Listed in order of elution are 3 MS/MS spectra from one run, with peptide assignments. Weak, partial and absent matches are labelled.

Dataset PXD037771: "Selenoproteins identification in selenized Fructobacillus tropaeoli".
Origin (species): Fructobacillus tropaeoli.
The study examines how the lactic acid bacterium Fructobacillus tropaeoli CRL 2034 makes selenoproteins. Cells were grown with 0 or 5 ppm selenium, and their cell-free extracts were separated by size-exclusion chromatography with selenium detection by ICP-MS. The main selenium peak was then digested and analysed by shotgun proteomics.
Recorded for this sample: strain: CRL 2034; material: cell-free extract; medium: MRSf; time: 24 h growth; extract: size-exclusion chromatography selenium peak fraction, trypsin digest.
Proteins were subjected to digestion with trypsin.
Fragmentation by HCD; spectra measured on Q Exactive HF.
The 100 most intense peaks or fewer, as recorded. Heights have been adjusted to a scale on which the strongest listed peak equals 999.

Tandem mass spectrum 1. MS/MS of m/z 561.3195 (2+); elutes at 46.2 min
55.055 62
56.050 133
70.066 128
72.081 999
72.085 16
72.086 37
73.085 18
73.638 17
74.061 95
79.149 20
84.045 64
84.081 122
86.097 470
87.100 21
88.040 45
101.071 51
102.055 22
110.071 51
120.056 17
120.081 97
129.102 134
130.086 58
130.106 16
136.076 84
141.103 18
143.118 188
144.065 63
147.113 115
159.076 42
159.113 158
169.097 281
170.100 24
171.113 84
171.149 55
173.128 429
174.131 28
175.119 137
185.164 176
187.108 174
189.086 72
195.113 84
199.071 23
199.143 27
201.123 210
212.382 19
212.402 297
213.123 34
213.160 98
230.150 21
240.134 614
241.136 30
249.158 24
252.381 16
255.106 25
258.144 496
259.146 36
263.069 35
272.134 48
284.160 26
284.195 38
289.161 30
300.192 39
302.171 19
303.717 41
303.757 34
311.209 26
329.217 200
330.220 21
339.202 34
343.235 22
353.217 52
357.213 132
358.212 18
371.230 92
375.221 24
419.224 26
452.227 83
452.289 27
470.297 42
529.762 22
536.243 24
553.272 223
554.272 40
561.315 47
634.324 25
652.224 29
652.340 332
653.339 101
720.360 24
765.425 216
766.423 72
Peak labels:
immonium V	72.081
immonium V M+1	73.085
immonium T	74.061
immonium L/I	86.097
immonium L/I M+1	87.100
immonium Y	136.076
int(AV-CO)	143.118
int(SA)	159.076
a2	159.113
b2-H2O	169.097
b2-H2O M+1	170.100
int(AV)	171.113
int(VT-CO)	173.128
int(VT-CO) M+1	174.131
y1	175.119
int(VI-CO)	185.164
b2	187.108
int(VT)	201.123
int(VI)	213.160
a3	230.150
b3-H2O	240.134
b3-H2O M+1	241.136
b3	258.144
b3 M+1	259.146
y2-NH3	272.134
int(AVI)	284.195
y2	289.161
a4	329.217
a4 M+1	330.220
b4-H2O	339.202
b4	357.213
int(SAVI)	371.230
y3	452.227
b5-H2O	452.289
b5	470.297
y4-NH3	536.243
y4	553.272
y4 M+1	554.272
prec 2+	561.315
y5-H2O	634.324
y5	652.340
y5 M+1	653.339
y6	765.425
y6 M+1	766.423
Interpretation: VSAVIVTYNR
Assignment confidence: 99%
Other candidates: -
Molecular formula: C50H84N14O15 | Intensity explained: 74% | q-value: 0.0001 | Protein: GT2 family (WcaE) (R53137_KAKDMLNK_00479, A0ABN9YQT5) | Residues: 7-16 | Taxon: Fructobacillus tropaeoli

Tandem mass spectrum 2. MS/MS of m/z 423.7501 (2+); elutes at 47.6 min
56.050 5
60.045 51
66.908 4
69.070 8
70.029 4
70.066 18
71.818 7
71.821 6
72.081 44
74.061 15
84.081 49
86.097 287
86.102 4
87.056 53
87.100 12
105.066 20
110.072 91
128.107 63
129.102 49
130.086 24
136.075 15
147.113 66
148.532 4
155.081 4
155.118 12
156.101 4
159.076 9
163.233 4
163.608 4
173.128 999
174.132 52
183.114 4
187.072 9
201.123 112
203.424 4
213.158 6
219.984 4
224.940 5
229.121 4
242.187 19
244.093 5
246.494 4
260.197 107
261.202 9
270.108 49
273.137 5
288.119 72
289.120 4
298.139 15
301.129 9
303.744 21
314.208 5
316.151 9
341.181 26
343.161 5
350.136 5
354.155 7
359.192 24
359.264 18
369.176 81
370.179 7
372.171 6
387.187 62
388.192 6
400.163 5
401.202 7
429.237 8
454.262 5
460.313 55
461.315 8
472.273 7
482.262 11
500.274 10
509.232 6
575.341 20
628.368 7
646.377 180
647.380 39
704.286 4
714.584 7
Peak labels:
a1	60.045
immonium V	72.081
immonium T	74.061
immonium K-NH3	84.081
immonium L/I	86.097
immonium L/I M+1	87.100
y1-H2O	129.102
y1-NH3	130.086
y1	147.113
int(AD-CO)	159.076
a2	173.128
a2 M+1	174.132
b2-H2O	183.114
int(AD)	187.072
b2	201.123
int(VL)	213.158
y2-H2O	242.187
y2	260.197
y2 M+1	261.202
int(ADT-H2O)	270.108
int(ADT)	288.119
int(ADT) M+1	289.120
int(DTV-H2O)	298.139
int(TVL)	314.208
int(DTV)	316.151
a4	359.192
y3	359.264
b4-H2O	369.176
b4-H2O M+1	370.179
b4	387.187
b4 M+1	388.192
int(IADT)	401.202
int(DTVL)	429.237
y4	460.313
y4 M+1	461.315
y5	575.341
y6-H2O	628.368
y6	646.377
y6 M+1	647.380
Interpretation: SIADTVLK
Assignment confidence: 99%
Other candidates: -
Molecular formula: C37H67N9O13 | Intensity explained: 84% | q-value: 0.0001 | Protein: Large ribosomal subunit protein uL1 (rplA, A0A3F3H4S8) | Residues: 192-199 | Taxon: Fructobacillus tropaeoli

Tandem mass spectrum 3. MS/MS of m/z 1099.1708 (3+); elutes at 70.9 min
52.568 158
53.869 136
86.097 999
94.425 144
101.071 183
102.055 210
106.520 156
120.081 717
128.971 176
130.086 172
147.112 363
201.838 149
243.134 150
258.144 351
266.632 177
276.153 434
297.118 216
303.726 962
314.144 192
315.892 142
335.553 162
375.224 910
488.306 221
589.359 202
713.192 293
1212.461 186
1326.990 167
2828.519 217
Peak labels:
immonium L/I	86.097
a1	101.071
immonium E	102.055
immonium F	120.081
y1-NH3	130.086
y1	147.112
int(IE)	243.134
y2-H2O	258.144
y2	276.153
b3-NH3	297.118
b3	314.144
y3	375.224
y4	488.306
y5	589.359
Interpretation: QGQDNAAEDAFIEGDENTESIEEITTIVEK
Assignment confidence: 60%
Other candidates: -